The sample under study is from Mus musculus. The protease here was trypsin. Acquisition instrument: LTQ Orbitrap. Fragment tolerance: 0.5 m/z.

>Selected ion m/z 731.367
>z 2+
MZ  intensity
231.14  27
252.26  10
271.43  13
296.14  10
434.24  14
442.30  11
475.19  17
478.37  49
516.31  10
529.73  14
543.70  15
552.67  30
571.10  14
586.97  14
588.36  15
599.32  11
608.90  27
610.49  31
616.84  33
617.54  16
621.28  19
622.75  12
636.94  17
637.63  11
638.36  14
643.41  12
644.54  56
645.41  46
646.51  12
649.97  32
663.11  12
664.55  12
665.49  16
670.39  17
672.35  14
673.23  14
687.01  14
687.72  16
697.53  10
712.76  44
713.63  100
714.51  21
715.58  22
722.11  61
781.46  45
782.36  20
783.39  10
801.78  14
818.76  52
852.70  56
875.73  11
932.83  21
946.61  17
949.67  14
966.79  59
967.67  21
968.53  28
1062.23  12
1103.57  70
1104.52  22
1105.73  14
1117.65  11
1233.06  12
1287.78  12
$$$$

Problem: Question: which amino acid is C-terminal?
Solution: R, that is, arginine.

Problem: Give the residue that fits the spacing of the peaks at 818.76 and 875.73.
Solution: The match is glycine (G): gap 56.97, residue mass 57.02.

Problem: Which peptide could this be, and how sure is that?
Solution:
1. TEKHNAHGAGNGLR (confidence 99%)

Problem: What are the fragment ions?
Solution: 231.14 b2, 271.43 y2-NH3, 478.37 b4-H2O, 516.31 y5, 552.67 y11 2+, 610.49 b5, 644.54 y7, 664.55 b6-NH3, 722.11 precursor-H2O 2+, 781.46 y8, 782.36 y8 M+1, 818.76 b7, 852.70 y9, 875.73 b8, 946.61 b9, 949.67 y10-NH3, 966.79 y10, 967.67 y10 M+1, 1103.57 y11, 1104.52 y11 M+1, 1117.65 b11, 1287.78 b13

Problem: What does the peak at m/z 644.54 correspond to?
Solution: At m/z 644.54 the ion is y7, which denotes the last 7 residues (GAGNGLR), charge 1+.

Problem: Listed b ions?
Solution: b2, b5, b7, b8, b9, b11 and b13.